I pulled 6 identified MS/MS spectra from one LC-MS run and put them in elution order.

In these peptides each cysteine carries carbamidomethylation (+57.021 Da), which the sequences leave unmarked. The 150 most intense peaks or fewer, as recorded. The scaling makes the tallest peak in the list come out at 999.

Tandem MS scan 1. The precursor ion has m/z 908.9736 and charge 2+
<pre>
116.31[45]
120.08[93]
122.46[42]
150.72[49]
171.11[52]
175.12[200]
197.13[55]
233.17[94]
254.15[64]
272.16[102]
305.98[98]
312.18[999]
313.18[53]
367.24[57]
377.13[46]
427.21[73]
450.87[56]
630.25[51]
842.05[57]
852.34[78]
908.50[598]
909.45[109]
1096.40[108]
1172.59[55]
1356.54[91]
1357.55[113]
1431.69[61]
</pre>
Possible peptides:
- GITITSAATTASWKDHR via the M+1 peak (fairly confident)
Intensity explained: 49%; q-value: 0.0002; Precursor neutral mass: 1815.933 Da (M+1 peak); Residues the ladder does not order: G1-I2, T5-A7, A8-K14
Annotated peaks:
ion	m/z
y1	175.12
y2	312.18
y3	427.21
y10	1172.59
y13	1431.69
b2	171.11
b3	272.16
b3-H2O	254.15
b4-H2O	367.24
y2 isotope	313.18

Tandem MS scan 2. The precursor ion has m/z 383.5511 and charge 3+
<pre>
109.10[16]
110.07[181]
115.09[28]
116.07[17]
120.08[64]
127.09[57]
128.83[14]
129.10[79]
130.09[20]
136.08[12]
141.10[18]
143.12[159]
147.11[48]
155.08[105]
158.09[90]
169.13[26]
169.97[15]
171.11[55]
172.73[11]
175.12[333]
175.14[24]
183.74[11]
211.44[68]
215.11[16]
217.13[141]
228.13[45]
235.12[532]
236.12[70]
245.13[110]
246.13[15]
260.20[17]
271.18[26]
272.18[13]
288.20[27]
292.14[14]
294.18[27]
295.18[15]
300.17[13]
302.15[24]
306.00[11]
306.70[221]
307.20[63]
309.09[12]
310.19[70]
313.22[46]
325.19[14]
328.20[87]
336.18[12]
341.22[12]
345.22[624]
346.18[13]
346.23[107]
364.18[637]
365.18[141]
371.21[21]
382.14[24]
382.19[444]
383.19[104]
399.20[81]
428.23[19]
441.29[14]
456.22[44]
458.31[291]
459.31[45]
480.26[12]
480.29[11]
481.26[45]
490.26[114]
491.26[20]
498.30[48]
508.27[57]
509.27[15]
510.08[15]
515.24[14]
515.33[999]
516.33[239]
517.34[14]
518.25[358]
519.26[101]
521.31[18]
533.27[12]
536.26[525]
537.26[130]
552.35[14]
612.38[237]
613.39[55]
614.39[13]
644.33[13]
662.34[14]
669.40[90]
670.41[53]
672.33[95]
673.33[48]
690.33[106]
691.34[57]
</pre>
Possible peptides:
- HPFPGPGLGIR via the M+1 peak (confident)
Intensity explained: 82%; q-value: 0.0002; Precursor neutral mass: 1147.631 Da (M+1 peak); Residues the ladder does not order: H1-P2, F3-P4
Annotated peaks:
ion	m/z
y1	175.12
y2	288.20
y3	345.22
y4	458.31
y5	515.33
y6	612.38
y6 2+	306.70
y7	669.40
b2	235.12
b5	536.26
b7	690.33
y1-NH3	158.09
y2-NH3	271.18
y3-NH3	328.20
y4-NH3	441.29
y5-NH3	498.30
b3-H2O	364.18
b5-H2O	518.25
b7-H2O	672.33
a5	508.27
a7	662.34
int(PG-CO)	127.09
int(GL-CO)	143.12
int(PG)	155.08
int(GL)	171.11
int(PF-CO)	217.13
int(GLG)	228.13
int(PF)	245.13
int(FPG)	302.15
int(GPGL)	325.19
int(GLGI)	341.22
int(PFPG)	399.20
imm. H	110.07
imm. F	120.08
b2 isotope	236.12
int(PF) isotope	246.13
y6 2+ isotope	307.20
y3 isotope	346.23
b3-H2O isotope	365.18
y4 isotope	459.31
y5 isotope	516.33
y5 2nd isotope	517.34
b5-H2O isotope	519.26
b5 isotope	537.26
y6 isotope	613.39
y6 2nd isotope	614.39
y7 isotope	670.41
b7-H2O isotope	673.33
b7 isotope	691.34

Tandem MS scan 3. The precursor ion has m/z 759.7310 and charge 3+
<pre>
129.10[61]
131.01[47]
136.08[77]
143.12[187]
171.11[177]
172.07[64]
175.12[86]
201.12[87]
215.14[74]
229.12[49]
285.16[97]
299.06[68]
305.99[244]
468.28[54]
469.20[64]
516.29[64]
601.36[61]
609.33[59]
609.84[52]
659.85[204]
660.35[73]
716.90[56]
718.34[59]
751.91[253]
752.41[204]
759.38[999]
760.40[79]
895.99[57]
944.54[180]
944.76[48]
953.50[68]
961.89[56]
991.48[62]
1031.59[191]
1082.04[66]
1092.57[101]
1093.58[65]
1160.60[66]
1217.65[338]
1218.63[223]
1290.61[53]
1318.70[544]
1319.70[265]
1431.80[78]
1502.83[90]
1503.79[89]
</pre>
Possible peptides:
- IGNSDSTVAITGESGTGKELIAR via the M+1 peak (confident)
Intensity explained: 56%; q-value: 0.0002; Precursor neutral mass: 2276.171 Da (M+1 peak); Residues the ladder does not order: S4-V8, G12-E13, G15-K18, E19-A22
Annotated peaks:
ion	m/z
y1	175.12
y5	601.36
y9	944.54
y10	1031.59
y10 2+	516.29
y12	1217.65
y12 2+	609.33
y13	1318.70
y13 2+	659.85
y14	1431.80
y15	1502.83
y15 2+	751.91
y22 2+	1082.04
b2	171.11
b3	285.16
b5-H2O	469.20
a2	143.12
int(GN)	172.07
int(IT)	215.14
y12 2+ isotope	609.84
y13 2+ isotope	660.35
y15 2+ isotope	752.41
y13 isotope	1319.70

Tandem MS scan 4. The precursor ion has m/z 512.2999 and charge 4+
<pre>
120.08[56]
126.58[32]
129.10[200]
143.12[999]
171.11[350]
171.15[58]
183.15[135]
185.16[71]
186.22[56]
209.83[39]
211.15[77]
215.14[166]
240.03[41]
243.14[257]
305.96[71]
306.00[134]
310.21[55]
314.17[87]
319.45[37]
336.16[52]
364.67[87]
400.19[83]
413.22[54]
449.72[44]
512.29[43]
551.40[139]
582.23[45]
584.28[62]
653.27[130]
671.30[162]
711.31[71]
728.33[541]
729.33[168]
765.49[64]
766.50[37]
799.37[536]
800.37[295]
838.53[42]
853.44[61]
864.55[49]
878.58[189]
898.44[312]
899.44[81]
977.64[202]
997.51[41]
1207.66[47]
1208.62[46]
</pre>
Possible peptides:
- AVIEAIKLPLVVAGSGNHEK via the M+1 peak (fairly confident)
Intensity explained: 75%; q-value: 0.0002; Precursor neutral mass: 2045.170 Da (M+1 peak); Residues the ladder does not order: A1-V2, I3-L8, P9-L10, G16-N17, H18-K20
Annotated peaks:
ion	m/z
y3	413.22
y5	584.28
y6	671.30
y6 2+	336.16
y7	728.33
y7 2+	364.67
y8	799.37
y8 2+	400.19
y9	898.44
y9 2+	449.72
y10	997.51
b2	171.11
b8	838.53
y1-H2O	129.10
y7-NH3	711.31
a2	143.12
int(LP-CO)	183.15
int(LP)	211.15
int(IE-CO)	215.14
int(IE)	243.14
int(PLV)	310.21
int(IEA)	314.17
y7 isotope	729.33
y8 isotope	800.37
y9 isotope	899.44

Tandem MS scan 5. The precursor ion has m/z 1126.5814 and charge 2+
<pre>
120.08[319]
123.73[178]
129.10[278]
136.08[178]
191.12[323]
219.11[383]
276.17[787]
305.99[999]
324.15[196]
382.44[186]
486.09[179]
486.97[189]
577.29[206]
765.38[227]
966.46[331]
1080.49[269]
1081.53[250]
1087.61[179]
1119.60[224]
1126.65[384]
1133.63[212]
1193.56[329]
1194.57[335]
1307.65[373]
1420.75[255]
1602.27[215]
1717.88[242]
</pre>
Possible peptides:
- AFISDPSILILDEATSSVDTR via the M+2 peak (fairly confident)
Intensity explained: 39%; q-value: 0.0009; Precursor neutral mass: 2251.148 Da (M+2 peak); Residues the ladder does not order: A1-F2, I3-I10, D12-A14, T15-S16, S17-D19, T20-R21
Annotated peaks:
ion	m/z
y2	276.17
y5	577.29
y7	765.38
y10	1080.49
y11	1193.56
b2	219.11
a2	191.12
imm. F	120.08
y11 isotope	1194.57

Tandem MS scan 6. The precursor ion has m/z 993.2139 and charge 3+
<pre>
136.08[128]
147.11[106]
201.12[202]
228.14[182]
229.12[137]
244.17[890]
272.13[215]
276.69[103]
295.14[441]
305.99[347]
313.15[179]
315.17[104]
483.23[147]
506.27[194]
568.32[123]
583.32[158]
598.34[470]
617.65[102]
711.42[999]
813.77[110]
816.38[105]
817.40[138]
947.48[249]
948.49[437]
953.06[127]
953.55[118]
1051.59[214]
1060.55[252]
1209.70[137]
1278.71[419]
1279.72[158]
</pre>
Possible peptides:
- YALHLIPSGVLNPNTVNIIGN[+0.9840]GIVFDPK via the M+1 peak (fairly confident)
Intensity explained: 67%; Precursor neutral mass: 2976.620 Da (M+1 peak); Residues the ladder does not order: Y1-L5, P7-V10, L11-N12, P13-I18, G20-V24, F25-D26
Annotated peaks:
ion	m/z
y1	147.11
y2	244.17
y4	506.27
y9	947.48
y10	1060.55
b5	598.34
b6	711.42
b10	1051.59
b12	1278.71
int(TV)	201.12
int(LN)	228.14
int(PNT-H2O)	295.14
int(PNT)	313.15
int(NTV)	315.17
imm. Y	136.08
b12 isotope	1279.72

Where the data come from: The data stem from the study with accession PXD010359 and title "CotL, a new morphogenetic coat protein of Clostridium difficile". Biological source: Clostridioides difficile 630. Sample details: strain: 630; material: spores; extract: total spore proteins, urea 8 M. The peptides come from proteins digested with trypsin. Run on Q Exactive HF, fragmented with HCD.